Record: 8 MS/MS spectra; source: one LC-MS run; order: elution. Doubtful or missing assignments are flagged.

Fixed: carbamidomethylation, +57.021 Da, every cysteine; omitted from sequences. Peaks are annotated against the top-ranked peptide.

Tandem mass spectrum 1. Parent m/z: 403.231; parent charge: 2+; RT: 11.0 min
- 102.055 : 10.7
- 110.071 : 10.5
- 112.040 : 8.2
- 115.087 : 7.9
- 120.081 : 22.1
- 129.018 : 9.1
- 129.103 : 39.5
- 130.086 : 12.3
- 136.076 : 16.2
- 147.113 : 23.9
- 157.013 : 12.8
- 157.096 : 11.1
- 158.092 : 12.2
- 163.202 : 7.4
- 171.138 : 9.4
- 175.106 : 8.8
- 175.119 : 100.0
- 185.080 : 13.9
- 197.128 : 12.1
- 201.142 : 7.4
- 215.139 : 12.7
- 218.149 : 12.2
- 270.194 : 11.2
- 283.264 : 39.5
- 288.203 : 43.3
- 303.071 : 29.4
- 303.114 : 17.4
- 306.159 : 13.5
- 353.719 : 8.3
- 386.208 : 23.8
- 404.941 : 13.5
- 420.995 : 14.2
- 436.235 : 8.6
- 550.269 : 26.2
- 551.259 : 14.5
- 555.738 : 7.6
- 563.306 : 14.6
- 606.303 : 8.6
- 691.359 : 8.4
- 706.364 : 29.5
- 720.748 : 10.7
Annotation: no assignments
Match: none found

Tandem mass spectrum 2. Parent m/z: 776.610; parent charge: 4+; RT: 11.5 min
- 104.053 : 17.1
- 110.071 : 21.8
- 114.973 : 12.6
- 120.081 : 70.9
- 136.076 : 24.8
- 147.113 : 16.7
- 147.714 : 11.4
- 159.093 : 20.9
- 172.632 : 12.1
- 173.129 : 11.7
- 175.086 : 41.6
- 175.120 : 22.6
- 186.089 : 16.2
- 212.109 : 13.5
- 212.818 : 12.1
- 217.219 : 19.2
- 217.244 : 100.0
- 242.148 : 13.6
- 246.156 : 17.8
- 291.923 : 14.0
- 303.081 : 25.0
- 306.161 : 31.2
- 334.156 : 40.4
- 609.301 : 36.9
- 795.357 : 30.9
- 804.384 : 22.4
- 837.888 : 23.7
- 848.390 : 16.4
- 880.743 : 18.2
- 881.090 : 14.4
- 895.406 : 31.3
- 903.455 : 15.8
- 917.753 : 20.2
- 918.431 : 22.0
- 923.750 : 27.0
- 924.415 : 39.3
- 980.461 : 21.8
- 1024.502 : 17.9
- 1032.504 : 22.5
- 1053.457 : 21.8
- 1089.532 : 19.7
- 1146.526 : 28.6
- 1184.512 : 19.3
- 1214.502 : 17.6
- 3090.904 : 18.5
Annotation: no assignments
Match: unassigned

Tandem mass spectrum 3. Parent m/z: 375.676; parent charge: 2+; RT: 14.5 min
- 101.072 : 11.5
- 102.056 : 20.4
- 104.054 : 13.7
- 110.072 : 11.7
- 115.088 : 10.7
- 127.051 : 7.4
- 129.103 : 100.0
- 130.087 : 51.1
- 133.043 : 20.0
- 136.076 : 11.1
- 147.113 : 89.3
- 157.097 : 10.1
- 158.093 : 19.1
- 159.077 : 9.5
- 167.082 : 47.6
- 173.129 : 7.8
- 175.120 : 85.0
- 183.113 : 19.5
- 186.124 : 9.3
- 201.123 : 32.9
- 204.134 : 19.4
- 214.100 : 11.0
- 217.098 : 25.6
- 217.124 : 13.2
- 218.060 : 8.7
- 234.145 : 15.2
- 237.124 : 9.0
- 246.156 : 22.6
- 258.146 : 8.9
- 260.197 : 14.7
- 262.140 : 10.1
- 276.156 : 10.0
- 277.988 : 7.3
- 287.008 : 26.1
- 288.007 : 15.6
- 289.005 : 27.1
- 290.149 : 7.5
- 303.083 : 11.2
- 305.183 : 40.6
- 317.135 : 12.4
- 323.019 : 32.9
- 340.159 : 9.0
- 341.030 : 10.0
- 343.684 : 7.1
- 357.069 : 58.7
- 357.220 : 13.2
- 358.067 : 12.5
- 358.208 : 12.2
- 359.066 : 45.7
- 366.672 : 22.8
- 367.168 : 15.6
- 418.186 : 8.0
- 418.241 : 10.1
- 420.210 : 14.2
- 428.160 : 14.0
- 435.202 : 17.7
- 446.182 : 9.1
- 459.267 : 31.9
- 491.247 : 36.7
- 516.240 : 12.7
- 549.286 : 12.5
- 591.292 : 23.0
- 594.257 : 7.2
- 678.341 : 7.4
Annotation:
y1 +K	147.11
y2 +G	204.13
y3 +T	305.18
y4 +D	420.21
y5 +A	491.25
y1-H2O	129.10
y1-NH3	130.09
y2-H2O	186.12
y5-H2O 2+	237.12
b4-H2O	428.16
a1	101.07
parent-H2O 2+	366.67
parent-NH3 2+	367.17
immonium M	104.05
Match: QMADTGK [strong, 95%]
Calculated mass: 749.3378 Da
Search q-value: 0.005
Stretches of unproven order: Q1-M2

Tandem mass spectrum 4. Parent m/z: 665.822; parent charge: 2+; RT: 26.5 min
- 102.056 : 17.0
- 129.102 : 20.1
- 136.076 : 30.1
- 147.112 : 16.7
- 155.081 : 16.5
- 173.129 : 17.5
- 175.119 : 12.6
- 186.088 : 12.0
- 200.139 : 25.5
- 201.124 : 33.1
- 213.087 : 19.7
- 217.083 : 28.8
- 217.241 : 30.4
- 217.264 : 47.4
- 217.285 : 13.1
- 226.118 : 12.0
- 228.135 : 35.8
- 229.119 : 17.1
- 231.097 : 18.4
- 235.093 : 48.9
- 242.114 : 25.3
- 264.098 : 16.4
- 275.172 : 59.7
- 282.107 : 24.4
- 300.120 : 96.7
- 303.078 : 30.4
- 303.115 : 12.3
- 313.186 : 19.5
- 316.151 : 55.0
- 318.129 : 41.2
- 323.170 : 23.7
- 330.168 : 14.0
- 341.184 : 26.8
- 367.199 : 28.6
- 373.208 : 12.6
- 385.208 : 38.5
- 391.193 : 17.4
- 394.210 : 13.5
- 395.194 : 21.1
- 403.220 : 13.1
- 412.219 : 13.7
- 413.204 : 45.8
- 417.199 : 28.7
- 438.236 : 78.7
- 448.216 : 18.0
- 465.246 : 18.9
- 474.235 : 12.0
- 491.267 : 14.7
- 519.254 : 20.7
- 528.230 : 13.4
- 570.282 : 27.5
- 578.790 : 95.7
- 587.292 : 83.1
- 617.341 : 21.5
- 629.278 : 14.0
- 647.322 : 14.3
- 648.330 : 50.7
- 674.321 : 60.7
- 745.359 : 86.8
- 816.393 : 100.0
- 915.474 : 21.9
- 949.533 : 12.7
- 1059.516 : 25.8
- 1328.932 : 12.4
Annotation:
y1 +R	175.12
y7	587.29
y8 +S	674.32
y9 +A	745.36
y10 +A	816.39
y11 +V	915.47
y13 +GS	1059.52
y14 2+ +P	578.79
y14-NH3 2+	570.28
int. SPG	242.11
int. PGSV	341.18
int. PGSVA	412.22
Match: SSPGSVAASPSGGGGR [very strong, 99%]
Calculated mass: 1329.6273 Da
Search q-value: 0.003
Stretches of unproven order: G4-S5, P10-G15

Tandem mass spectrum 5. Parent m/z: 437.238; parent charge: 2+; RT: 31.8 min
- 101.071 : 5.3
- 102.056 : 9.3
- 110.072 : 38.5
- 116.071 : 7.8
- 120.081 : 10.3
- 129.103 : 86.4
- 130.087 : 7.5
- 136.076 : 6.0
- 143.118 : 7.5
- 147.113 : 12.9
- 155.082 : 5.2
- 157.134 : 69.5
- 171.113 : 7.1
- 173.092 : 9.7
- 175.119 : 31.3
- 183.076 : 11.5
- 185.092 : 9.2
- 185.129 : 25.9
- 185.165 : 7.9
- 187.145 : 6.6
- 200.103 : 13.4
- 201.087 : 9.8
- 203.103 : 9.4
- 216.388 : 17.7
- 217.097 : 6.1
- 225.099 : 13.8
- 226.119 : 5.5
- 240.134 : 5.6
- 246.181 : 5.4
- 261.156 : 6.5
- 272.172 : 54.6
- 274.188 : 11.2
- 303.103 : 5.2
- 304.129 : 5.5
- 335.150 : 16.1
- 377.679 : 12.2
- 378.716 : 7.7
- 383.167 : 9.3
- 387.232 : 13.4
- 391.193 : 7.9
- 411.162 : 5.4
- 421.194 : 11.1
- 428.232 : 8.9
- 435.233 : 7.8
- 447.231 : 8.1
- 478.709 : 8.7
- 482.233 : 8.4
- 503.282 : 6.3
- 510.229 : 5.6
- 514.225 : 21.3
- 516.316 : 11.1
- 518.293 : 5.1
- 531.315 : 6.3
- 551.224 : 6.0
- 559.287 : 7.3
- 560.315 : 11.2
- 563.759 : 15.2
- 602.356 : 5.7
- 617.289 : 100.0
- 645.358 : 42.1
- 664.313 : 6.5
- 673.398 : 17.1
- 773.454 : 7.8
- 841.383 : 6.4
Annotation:
y1 +K	147.11
y2 +V	246.18
y5 +AVD	531.32
y6 +A	602.36
b2 +EA	201.09
y1-H2O	129.10
y1-NH3	130.09
b2-H2O	183.08
a1	102.06
a2	173.09
parent-H2O 2+	428.23
Match: EAAAAVDVK [moderate, 80%]

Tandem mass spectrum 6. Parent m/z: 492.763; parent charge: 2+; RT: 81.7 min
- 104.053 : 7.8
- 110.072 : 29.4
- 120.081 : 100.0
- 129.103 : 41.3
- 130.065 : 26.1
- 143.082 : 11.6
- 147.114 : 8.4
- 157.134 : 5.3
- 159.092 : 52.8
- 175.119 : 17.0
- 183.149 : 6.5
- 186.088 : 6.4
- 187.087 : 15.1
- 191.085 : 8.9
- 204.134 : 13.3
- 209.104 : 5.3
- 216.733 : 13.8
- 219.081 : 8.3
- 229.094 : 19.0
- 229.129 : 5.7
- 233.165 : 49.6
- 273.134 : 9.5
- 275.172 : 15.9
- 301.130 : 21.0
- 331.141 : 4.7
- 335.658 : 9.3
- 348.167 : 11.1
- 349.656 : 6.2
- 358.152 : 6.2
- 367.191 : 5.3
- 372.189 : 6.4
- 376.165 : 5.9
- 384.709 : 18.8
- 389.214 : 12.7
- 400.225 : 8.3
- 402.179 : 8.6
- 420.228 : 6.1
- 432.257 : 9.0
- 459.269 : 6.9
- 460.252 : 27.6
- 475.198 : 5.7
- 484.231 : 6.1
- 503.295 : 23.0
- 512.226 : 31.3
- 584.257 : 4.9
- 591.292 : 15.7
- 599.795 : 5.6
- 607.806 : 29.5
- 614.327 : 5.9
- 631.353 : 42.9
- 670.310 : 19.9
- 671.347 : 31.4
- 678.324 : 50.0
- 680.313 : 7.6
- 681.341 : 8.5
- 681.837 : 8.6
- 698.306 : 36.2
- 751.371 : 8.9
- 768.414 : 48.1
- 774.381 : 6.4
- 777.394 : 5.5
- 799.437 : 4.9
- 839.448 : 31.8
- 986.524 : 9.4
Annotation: no assignments
Match: no confident match

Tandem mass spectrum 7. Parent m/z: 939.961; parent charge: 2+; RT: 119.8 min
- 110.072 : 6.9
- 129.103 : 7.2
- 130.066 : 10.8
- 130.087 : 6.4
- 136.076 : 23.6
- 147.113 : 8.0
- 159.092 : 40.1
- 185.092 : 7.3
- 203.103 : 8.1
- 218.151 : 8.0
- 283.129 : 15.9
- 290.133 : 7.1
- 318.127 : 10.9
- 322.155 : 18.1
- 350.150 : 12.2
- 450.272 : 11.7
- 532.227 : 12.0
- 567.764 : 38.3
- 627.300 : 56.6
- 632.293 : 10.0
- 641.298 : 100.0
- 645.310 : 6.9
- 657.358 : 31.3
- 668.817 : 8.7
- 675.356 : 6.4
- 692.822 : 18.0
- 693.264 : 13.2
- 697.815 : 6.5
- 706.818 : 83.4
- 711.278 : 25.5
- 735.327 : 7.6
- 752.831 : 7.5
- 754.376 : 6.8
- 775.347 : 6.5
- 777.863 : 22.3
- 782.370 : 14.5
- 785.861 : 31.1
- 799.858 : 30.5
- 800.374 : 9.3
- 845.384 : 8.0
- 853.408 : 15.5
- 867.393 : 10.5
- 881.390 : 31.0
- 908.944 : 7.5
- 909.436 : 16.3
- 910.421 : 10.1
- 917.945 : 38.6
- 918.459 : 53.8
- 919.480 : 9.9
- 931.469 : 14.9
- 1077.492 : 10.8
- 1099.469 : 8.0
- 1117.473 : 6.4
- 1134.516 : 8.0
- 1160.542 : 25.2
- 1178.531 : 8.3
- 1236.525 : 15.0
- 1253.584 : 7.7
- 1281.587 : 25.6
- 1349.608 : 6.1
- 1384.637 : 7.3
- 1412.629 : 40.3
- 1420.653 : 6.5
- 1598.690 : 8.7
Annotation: no assignments
Match: no peptide assigned

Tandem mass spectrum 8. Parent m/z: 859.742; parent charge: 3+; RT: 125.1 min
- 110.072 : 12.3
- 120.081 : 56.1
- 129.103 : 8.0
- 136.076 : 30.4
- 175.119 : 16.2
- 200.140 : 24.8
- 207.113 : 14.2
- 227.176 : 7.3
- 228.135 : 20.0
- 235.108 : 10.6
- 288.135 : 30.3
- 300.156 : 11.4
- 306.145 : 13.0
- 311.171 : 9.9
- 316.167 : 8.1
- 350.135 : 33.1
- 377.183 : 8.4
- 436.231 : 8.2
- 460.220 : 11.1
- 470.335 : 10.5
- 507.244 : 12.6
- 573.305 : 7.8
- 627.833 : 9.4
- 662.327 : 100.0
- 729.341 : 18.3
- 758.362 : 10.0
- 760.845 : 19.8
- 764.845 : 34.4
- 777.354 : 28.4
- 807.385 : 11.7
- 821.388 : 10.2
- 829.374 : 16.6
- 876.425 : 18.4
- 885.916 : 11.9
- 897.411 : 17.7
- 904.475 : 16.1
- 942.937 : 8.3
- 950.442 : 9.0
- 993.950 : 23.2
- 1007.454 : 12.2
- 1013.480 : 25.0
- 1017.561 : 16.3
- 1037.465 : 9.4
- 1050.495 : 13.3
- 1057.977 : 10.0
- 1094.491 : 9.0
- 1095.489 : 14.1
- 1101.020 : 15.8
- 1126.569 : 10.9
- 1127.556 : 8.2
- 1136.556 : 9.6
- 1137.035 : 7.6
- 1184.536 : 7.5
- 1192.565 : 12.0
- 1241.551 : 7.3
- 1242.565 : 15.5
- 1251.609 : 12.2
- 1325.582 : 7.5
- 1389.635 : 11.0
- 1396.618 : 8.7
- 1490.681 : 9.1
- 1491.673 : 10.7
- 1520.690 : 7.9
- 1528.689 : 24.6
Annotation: no assignments
Match: no reliable match

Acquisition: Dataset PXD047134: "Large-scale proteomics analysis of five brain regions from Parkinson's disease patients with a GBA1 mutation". Biological source: Homo sapiens. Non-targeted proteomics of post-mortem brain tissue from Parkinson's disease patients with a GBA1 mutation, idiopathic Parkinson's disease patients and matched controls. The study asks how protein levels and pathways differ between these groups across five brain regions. Sample details: material: brain tissue; clinical group: idiopathic Parkinson's disease. The digestion used trypsin. Measured on Q Exactive HF (HCD).